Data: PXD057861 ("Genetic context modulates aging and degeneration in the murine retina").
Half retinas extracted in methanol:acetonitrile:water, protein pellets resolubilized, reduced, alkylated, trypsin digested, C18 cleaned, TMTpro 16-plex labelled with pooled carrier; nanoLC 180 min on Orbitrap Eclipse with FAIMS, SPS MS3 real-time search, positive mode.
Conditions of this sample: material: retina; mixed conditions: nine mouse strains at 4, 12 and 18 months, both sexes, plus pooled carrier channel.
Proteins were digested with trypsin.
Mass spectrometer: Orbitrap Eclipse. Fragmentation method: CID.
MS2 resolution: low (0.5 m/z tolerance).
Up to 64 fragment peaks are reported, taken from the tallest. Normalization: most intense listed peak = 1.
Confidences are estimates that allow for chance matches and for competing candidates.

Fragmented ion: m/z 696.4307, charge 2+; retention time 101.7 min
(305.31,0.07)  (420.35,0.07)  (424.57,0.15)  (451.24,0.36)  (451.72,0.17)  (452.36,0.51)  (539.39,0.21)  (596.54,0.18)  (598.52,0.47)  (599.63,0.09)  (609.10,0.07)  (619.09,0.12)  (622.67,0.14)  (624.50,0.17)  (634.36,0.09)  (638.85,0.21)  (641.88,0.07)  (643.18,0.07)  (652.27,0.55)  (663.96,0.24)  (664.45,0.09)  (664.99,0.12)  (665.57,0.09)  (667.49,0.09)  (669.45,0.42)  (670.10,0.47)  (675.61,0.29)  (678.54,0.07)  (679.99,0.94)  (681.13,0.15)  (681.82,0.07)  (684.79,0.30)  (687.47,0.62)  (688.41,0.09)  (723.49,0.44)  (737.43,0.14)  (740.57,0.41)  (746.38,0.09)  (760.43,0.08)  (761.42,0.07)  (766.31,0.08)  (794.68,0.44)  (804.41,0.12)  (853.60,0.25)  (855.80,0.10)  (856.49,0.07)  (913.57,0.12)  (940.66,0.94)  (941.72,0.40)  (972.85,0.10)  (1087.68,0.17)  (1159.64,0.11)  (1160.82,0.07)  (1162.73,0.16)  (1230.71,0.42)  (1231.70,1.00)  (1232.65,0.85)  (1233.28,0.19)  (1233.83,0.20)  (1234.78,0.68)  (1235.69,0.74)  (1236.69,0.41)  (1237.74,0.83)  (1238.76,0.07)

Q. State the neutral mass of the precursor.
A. 1390.847 Da, obtained as 2 × (m/z − 1.00728).

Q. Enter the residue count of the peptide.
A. The peptide is 7 residues long.

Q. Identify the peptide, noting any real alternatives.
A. [TMTpro]-FSLAAFK[TMTpro]
Confidence in the match: confident

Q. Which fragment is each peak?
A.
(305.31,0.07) [?]  (420.35,0.07) [?]  (424.57,0.15) [?]  (451.24,0.36) [?]  (451.72,0.17) [?]  (452.36,0.51) [b1]  (539.39,0.21) [b2]  (596.54,0.18) [?]  (598.52,0.47) [y2]  (599.63,0.09) [y2 iso1]  (609.10,0.07) [?]  (619.09,0.12) [?]  (622.67,0.14) [?]  (624.50,0.17) [a3]  (634.36,0.09) [b3-H2O]  (638.85,0.21) [?]  (641.88,0.07) [?]  (643.18,0.07) [?]  (652.27,0.55) [?]  (663.96,0.24) [?]  (664.45,0.09) [?]  (664.99,0.12) [?]  (665.57,0.09) [?]  (667.49,0.09) [?]  (669.45,0.42) [y3]  (670.10,0.47) [?]  (675.61,0.29) [?]  (678.54,0.07) [?]  (679.99,0.94) [?]  (681.13,0.15) [?]  (681.82,0.07) [?]  (684.79,0.30) [?]  (687.47,0.62) [prec-H2O²⁺]  (688.41,0.09) [?]  (723.49,0.44) [b4]  (737.43,0.14) [?]  (740.57,0.41) [y4]  (746.38,0.09) [?]  (760.43,0.08) [?]  (761.42,0.07) [?]  (766.31,0.08) [?]  (794.68,0.44) [b5]  (804.41,0.12) [?]  (853.60,0.25) [y5]  (855.80,0.10) [?]  (856.49,0.07) [?]  (913.57,0.12) [a6]  (940.66,0.94) [y6]  (941.72,0.40) [y6 iso1]  (972.85,0.10) [?]  (1087.68,0.17) [?]  (1159.64,0.11) [?]  (1160.82,0.07) [?]  (1162.73,0.16) [?]  (1230.71,0.42) [?]  (1231.70,1.00) [?]  (1232.65,0.85) [?]  (1233.28,0.19) [?]  (1233.83,0.20) [?]  (1234.78,0.68) [?]  (1235.69,0.74) [?]  (1236.69,0.41) [?]  (1237.74,0.83) [?]  (1238.76,0.07) [?]